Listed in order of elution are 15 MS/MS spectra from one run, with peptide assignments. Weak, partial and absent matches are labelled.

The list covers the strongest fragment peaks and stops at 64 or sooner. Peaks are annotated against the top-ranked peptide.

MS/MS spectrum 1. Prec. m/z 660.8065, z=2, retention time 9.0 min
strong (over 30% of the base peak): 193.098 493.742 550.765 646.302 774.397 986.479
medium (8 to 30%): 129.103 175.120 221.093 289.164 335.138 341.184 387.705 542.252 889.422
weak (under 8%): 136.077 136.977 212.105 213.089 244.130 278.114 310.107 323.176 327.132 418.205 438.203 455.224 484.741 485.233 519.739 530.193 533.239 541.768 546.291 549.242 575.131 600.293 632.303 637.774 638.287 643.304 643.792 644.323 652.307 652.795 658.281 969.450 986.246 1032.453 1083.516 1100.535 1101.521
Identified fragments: y5+ 646.302; y8+ 986.479; y8++ 493.742; y6+ 774.397; y9++ 550.765; a2+ 193.098; b2+ 221.093; internal-PDK 341.184; y9-NH3++ 542.252; y2+ 289.164; y1+ 175.120; y7+ 889.422; b3+ 335.138; y6++ 387.705; b5-NH3+ 530.193; immonium Y 136.077; y8-H2O++ 484.741; internal-PD 213.089; internal-YN 278.114; internal-NPD 327.132; internal-NPDK 455.224; internal-DK 244.130; y4+ 549.242; y8-NH3+ 969.450; b9+ 1032.453; internal-NP 212.105; y10++ 632.303; b6-NH3+ 658.281; y3+ 418.205; y8-NH3++ 485.233
Ranking:
1. GYNPDKPMENR	0.99
Calculated mass: 1319.5928 Da; Error: +4.2 ppm; Observed mass: 1319.598 Da; Specificity: one end was not made by the enzyme; Residues whose order the peaks leave open: none

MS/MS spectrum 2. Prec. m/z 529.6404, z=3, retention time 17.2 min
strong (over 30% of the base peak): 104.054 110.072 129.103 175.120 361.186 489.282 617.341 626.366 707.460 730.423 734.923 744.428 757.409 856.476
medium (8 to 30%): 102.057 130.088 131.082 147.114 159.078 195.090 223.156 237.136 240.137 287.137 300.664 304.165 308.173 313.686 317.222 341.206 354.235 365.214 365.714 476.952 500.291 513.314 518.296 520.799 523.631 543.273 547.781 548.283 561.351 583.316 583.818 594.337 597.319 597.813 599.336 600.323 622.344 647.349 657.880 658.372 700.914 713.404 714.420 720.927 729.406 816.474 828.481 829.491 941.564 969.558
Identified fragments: y6+ 730.423; b6+ 757.409; y5+ 617.341; b5+ 626.366; b7+ 856.476; y1+ 175.120; y4+ 489.282; immonium M 104.054; y3+ 361.186; y7+ 829.491; y6++ 365.714; y10++ 594.337; y5-NH3+ 600.323; a7+ 828.481; b8+ 969.558; y5-NH3++ 300.664; precursor-NH3+++ 523.631; y5-H2O+ 599.336; y2+ 304.165; y2-NH3+ 287.137; b5++ 313.686; a8+ 941.564; immonium E 102.057; y6-NH3+ 713.404
Ranking:
1. LRELNMVIQKGER picked at isotope +1	0.99
Calculated mass: 1584.8770 Da; Observed mass: 1585.899 Da (M+1 peak); Residues whose order the peaks leave open: L1-E3, L4-N5

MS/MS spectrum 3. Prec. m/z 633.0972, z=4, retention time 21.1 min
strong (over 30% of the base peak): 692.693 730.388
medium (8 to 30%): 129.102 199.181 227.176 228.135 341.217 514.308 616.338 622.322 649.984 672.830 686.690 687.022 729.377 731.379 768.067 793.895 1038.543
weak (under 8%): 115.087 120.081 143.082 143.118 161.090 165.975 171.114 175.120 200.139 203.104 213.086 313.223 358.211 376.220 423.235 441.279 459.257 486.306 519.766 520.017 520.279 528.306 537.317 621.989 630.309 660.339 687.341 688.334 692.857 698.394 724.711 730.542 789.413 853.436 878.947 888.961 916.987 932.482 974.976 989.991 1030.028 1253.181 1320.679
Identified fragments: y20+++ 692.693; y21+++ 730.388; y20++ 1038.543; b3+ 228.135; internal-II-CO 199.181; b4+ 341.217; y1-H2O+ 129.102; y22+++ 768.067; y18+++ M+1 622.322; internal-II 227.176; a4+ 313.223; y19++ 989.991; y18++ 932.482; y4+ 358.211; y18+++ 621.989; a3+ 200.139; b21+++ 724.711; y17++ 888.961; y16++ 853.436; y19+++ 660.339; y6+ 528.306; y15++ 789.413; y20-NH3++ 1030.028; y13+ 1320.679; internal-GI-CO 143.118; internal-GI 171.114; internal-PD 213.086
Ranking:
1. GGIIIPDSAKEKPMKGEVIAVGPGK and a calcium ion in place of two protons (+37.947 Da), position not fixed by the fragments	0.40
Observed mass: 2528.360 Da

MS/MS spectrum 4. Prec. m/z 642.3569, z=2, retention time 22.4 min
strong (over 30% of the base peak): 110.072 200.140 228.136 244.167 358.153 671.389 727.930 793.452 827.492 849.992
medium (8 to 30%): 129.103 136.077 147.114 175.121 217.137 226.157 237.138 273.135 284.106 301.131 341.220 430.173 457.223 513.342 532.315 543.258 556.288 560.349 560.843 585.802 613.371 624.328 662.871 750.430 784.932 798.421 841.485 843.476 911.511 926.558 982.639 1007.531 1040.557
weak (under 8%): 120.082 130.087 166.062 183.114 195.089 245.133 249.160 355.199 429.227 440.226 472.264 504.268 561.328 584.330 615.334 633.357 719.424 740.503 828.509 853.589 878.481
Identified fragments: y2+ 244.167; b3+ 358.153; immonium H 110.072; y7+ 827.492; y1-H2O+ 129.103; y9++ 532.315; y8+ 926.558; b4+ 457.223; b9+ 1040.557; b5+ 556.288; immonium Y 136.077; b8+ 911.511; y1+ 147.114; y2-H2O+ 226.157; b7+ 798.421; a4+ 429.227; precursor-H2O++ 633.357; y3-H2O+ 355.199; y1-NH3+ 130.087; y5+ 615.334
Ranking:
1. YGHVVLEIEPK	0.99
Calculated mass: 1282.6921 Da; Error: +5.5 ppm; Observed mass: 1282.699 Da; Specificity: one end was not made by the enzyme; Residues whose order the peaks leave open: Y1-G2

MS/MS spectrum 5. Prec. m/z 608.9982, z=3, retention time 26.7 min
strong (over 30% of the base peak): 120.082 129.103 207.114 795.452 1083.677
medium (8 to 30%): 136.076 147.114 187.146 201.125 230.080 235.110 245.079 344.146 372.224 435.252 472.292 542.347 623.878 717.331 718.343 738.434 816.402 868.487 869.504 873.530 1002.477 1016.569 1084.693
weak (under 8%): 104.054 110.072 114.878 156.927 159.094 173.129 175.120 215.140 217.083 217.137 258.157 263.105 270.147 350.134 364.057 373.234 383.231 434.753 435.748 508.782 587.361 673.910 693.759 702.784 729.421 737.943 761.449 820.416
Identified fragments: a2+ 207.114; y1-H2O+ 129.103; immonium F 120.082; y13++ 795.452; y9+ 1083.677; y9++ 542.347; internal-DE 245.079; y10++ 623.878; internal-DEV 344.146; b2+ 235.110; immonium Y 136.076; y1+ 147.114; y6-NH3++ 372.224; y12++ 737.943; internal-DE-CO 217.083; internal-FD 263.105; b3+ 350.134; y12-NH3++ 729.421
Ranking:
1. SFDEVYPLLKEKVEK picked at isotope +1	0.55
Observed mass: 1823.973 Da (M+1 peak)

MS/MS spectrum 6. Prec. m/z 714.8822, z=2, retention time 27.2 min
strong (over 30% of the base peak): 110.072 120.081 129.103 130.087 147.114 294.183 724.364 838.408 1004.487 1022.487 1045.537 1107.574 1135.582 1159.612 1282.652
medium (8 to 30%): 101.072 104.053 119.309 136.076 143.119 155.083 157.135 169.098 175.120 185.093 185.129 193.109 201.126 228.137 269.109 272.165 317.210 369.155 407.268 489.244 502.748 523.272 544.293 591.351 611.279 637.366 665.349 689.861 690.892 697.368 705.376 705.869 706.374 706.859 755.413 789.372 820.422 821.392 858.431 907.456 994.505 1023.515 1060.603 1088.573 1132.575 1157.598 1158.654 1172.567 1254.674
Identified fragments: y1-H2O+ 129.103; b10+ 1135.582; b7+ 838.408; y2+ 294.183; immonium F 120.081; y1+ 147.114; b9+ 1022.487; b9-H2O+ 1004.487; b11+ 1282.652; y1-NH3+ 130.087; b6+ 724.364; y5+ 591.351; b5+ 611.279; precursor-NH3++ 706.374; b9-H2O++ 502.748; b3+ 369.155; y9+ 1060.603; precursor-H2O++ 705.869; a9+ 994.505; b7-NH3+ 821.392; y10+ 1157.598; internal-PS 185.093; internal-SL 201.126; y3+ 407.268; internal-LN 228.137
Ranking:
1. RDD[Dehydrated]IELNPSLFK	0.45
2. RD[Dehydrated]DIELNPSLFK	0.45
Observed mass: 1427.750 Da

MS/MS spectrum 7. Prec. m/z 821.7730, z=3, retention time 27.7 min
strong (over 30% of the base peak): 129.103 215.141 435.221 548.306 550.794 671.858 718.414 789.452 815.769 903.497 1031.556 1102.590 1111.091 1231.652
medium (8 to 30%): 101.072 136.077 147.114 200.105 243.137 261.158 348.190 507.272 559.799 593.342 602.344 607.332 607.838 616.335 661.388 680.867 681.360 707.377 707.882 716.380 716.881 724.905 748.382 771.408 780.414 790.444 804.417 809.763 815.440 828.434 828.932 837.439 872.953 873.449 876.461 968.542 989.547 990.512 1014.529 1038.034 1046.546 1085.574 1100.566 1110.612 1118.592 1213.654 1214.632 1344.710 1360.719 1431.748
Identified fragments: y7+ 718.414; y1-H2O+ 129.103; y9+ 903.497; y4+ 435.221; y8+ 789.452; a2+ 215.141; y11+ 1102.590; precursor++ 1231.652; y5+ 548.306; y10+ 1031.556; b9-H2O++ 550.794; precursor-NH3+++ 815.769; b11-H2O++ 671.858; b9+ 1118.592; b9++ 559.799; y3+ 348.190; y19++ 1046.546; b11++ 680.867; b10-NH3++ 607.838; b10-H2O++ 607.332; b9-H2O+ 1100.566; b12++ M+1 716.881; b12-H2O++ M+1 707.882; precursor-H2O+++ 815.440; b10++ 616.335; b12++ 716.380; b11+ 1360.719; y2+ 261.158; b15++ M+1 873.449; b13++ 780.414; y6+ 661.388; b12-H2O++ 707.377; b2+ 243.137; b14-NH3++ 828.932; b12+ 1431.748; b10-NH3+ 1214.632; immonium Q 101.072; b15++ 872.953; b14++ 837.439; y19-NH3++ 1038.034; immonium Y 136.077; y1+ 147.114; b10-H2O+ 1213.654; b14-H2O++ 828.434; y10-H2O++ 507.272; b8+ 989.547; y11-NH3+ 1085.574; internal-AQ 200.105; y13+ 1344.710; b13-H2O++ 771.408
Ranking:
1. EIKADRLYEIEAQNAGLLSSNK picked at isotope +1	0.99
Calculated mass: 2461.2813 Da; Observed mass: 2462.297 Da (M+1 peak); Residues whose order the peaks leave open: E1-I2, A4-Y8

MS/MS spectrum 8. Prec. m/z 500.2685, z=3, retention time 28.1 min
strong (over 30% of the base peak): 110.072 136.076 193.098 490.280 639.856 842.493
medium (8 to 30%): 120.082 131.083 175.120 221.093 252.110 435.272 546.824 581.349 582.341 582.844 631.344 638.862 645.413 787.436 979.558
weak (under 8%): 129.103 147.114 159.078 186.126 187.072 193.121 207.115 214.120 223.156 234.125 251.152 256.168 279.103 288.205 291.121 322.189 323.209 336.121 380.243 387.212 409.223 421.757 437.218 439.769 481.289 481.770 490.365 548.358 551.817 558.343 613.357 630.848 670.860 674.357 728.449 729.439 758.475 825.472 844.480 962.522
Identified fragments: a2+ 193.098; immonium Y 136.076; y7+ 842.493; y11++ 639.856; y8++ 490.280; immonium H 110.072; b2+ 221.093; y5+ 645.413; y8+ 979.558; y1+ 175.120; y3+ 435.272; internal-HN 252.110; y10++ M+1 582.844; y9++ 546.824; y11-NH3++ 631.344; y10++ 582.341; immonium F 120.082; internal-DALH 437.218; b3+ 336.121; y6+ 728.449; y8-NH3++ 481.770; y4+ 548.358; internal-DA-CO 159.078; internal-LH 251.152; internal-DA 187.072; internal-ALH 322.189; y11-H2O++ 630.848; y2+ 288.205; internal-LH-CO 223.156; y5++ 323.209; y7-NH3+ 825.472; y8-NH3+ 962.522
Ranking:
1. GYDALHNT[Dehydrated]PLFIR	0.90
Calculated mass: 1497.7728 Da; Error: +7.2 ppm; Observed mass: 1497.784 Da; Residues whose order the peaks leave open: G1-Y2

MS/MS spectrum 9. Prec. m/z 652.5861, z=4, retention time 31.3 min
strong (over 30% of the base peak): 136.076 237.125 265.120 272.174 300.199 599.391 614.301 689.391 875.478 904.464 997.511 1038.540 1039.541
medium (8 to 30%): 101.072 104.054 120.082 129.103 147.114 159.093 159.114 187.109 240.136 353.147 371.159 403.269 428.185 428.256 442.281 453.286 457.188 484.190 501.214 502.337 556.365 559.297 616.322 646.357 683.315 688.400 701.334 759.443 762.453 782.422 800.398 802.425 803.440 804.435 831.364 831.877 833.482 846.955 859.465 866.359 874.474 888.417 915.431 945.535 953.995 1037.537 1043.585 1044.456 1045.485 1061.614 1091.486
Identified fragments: immonium Y 136.076; y5+ 599.391; y15++ 904.464; y12++ 689.391; y5++ 300.199; b6+ 614.301; y17++ 997.511; b5+ 501.214; y13++ 782.422; y1-H2O+ 129.103; b15++ 831.364; y6+ 762.453; b7-H2O+ 683.315; immonium W 159.093; b7+ 701.334; b4-NH3+ 353.147; y7+ 833.482; b10+ 1044.456; b9+ 915.431; internal-SV-CO 159.114; y16++ 953.995; y4+ 502.337; immonium M 104.054; internal-PVQK 453.286; b5-NH3+ 484.190; y1+ 147.114; y9+ 1061.614; y14++ 846.955; internal-SV 187.109; b8+ 800.398; y3+ 403.269; y9-H2O+ 1043.585; a1+ 101.072
Ranking:
1. QGT[Dehydrated]TMLSVDEWGMKDLAYPVQKK	0.45
2. QGTT[Dehydrated]MLSVDEWGMKDLAYPVQKK	0.45
Observed mass: 2606.315 Da

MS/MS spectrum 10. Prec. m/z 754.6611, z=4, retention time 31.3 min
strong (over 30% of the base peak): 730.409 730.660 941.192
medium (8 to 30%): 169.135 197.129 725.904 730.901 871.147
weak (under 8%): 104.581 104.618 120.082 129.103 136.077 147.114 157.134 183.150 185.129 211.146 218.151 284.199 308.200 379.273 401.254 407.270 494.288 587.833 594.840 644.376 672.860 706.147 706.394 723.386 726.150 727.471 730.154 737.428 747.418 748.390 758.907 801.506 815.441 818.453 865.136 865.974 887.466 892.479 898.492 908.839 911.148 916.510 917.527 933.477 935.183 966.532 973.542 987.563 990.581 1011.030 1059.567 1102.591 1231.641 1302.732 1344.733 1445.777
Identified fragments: y14++ 725.904; y25+++ 887.466; y1-H2O+ 129.103; b2+ 185.129; a2+ 157.134; b3+ 284.199; immonium F 120.082; y26+++ 911.148; y8+ 818.453; y7+ 747.418; y1+ 147.114; y9+ 917.527; y18++ 966.532
Ranking:
1. AIVAPSADEQTIRPDATTLFVAGAGWTKK picked at isotope +1	0.90
Calculated mass: 3013.5873 Da; Observed mass: 3014.615 Da (M+1 peak); Residues whose order the peaks leave open: A1-I2, P5-T11, I12-D15, A16-F20, G23-K28

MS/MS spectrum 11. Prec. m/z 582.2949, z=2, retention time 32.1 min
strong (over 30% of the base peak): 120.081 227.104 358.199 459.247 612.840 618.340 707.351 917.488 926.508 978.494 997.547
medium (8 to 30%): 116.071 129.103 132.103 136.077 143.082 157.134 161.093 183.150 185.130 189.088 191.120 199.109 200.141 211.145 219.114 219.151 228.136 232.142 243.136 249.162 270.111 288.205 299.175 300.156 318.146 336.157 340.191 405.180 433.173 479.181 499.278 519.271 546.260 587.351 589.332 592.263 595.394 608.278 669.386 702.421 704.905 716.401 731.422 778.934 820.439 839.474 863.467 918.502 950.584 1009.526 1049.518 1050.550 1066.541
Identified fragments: y6+ 618.340; immonium Y 136.077; y10-NH3+ 1049.518; b3+ 270.111; y5+ 519.271; y7+ 731.422; y10+ 1066.541; y2+ 232.142; y9+ 1009.526; b4+ 433.173; a4+ 405.180; b5+ 546.260
Ranking:
1. PGDYIVMVGGR	0.85
Calculated mass: 1162.5805 Da; Error: -4.5 ppm; Observed mass: 1162.575 Da; Specificity: one end was not made by the enzyme; Residues whose order the peaks leave open: M7-G9, G10-R11

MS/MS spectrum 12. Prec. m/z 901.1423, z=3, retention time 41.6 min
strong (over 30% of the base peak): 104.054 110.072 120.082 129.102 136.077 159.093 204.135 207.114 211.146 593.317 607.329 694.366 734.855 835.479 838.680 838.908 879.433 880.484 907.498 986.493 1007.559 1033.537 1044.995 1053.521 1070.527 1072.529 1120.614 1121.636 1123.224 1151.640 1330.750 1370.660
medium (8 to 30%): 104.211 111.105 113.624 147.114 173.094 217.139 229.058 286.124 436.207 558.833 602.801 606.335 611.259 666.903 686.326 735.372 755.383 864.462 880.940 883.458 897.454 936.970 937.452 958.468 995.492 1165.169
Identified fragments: y1-H2O+ 129.102; y9+ 1007.559; immonium W 159.093; b10+ 1070.527; immonium F 120.082; y7+ 835.479; immonium Y 136.077; y16++ 880.484; b13++ 734.855; b10-NH3+ 1053.521; b12++ 686.326; y1+ 147.114
Ranking:
1. KYDLSFSTGAWN[Deamidated]PLLTAFDVQAKK	0.40
2. KYDLSFSTGAWNPLLTAFDVQAKK picked at isotope +1	0.05
Observed mass: 2700.405 Da

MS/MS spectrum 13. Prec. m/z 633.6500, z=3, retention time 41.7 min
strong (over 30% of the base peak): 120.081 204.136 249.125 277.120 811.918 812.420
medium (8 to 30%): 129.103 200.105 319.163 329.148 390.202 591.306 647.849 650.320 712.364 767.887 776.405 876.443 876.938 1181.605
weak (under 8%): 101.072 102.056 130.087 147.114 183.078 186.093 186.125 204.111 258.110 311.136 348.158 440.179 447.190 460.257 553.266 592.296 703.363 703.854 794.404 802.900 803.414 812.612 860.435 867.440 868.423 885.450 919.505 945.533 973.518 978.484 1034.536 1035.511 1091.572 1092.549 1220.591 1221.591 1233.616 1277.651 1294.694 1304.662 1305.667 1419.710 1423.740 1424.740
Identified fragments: immonium F 120.081; a2+ 249.125; y14++ M+1 812.420; y14++ 811.918; b2+ 277.120; y2+ 204.136; y6+ 650.320; y15++ M+1 876.938; y12++ 712.364; y15++ 876.443; y11++ 647.849; internal-AQ 200.105; y13-NH3++ 767.887; y13++ 776.405; internal-EAQ 329.148; y3+ 319.163; y10++ 591.306; y10+ 1181.605; y1-H2O+ 129.103; y4+ 390.202; y15-H2O++ 867.440; b3+ 348.158; y1+ 147.114; y9+ 1034.536; y8+ 919.505; immonium E 102.056; y12+ M+1 1424.740; y12+ 1423.740; internal-PYAD 447.190; y12-H2O++ 703.363; y1-NH3+ 130.087; y11+ 1294.694; internal-EAQ-H2O 311.136; y2-H2O+ 186.125; y12-NH3++ 703.854; y14-NH3++ 803.414; immonium Q 101.072; y5+ 553.266; y11-NH3+ 1277.651; internal-QE 258.110; y8++ 460.257
Ranking:
1. FEAQEIFDRIPYADGK	0.99
Calculated mass: 1897.9210 Da; Error: +3.8 ppm; Observed mass: 1897.928 Da; Specificity: one end was not made by the enzyme; Residues whose order the peaks leave open: R9-I10

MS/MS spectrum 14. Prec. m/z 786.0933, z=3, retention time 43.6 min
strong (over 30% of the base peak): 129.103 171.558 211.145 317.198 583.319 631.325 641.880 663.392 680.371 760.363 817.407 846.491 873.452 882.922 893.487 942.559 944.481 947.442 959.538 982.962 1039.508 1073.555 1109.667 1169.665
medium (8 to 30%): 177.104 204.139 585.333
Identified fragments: y7+ 760.363; y8+ 873.452; y9+ 944.481; b10+ 1169.665; b8+ 959.538; y6+ 631.325; internal-PL 211.145; y3+ 317.198; b11++ 641.880; b10++ 585.333
Ranking:
1. LFRELVNSPLLEALEQADAAR picked at isotope +1	0.90
Calculated mass: 2354.2594 Da; Observed mass: 2355.258 Da (M+1 peak); Residues whose order the peaks leave open: L1-S8, P9-L10, Q16-D18, A19-R21

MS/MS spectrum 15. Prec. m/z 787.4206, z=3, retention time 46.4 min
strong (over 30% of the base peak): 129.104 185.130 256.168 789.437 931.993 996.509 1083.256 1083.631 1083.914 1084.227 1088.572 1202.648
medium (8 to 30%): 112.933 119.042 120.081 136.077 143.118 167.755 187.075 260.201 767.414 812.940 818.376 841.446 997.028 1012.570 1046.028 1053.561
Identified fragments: -
Ranking: unknown
Observed mass: 2359.240 Da

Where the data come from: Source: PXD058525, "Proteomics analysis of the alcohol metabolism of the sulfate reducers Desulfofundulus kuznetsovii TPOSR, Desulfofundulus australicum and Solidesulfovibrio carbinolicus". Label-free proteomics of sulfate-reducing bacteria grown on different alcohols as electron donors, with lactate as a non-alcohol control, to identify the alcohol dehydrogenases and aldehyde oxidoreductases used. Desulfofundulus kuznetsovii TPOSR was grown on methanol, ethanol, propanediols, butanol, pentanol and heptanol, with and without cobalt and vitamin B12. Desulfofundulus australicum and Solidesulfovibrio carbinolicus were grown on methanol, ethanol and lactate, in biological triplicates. The sample: material: cells; genotype: wild type; treatment: electron donor: ethanol; dose: 20 mM; medium: sulfate basal medium with cobalt and vitamin B12; time: mid-exponential phase. The sample was digested using trypsin. Fragment spectra were generated by HCD and measured on Orbitrap Exploris 480.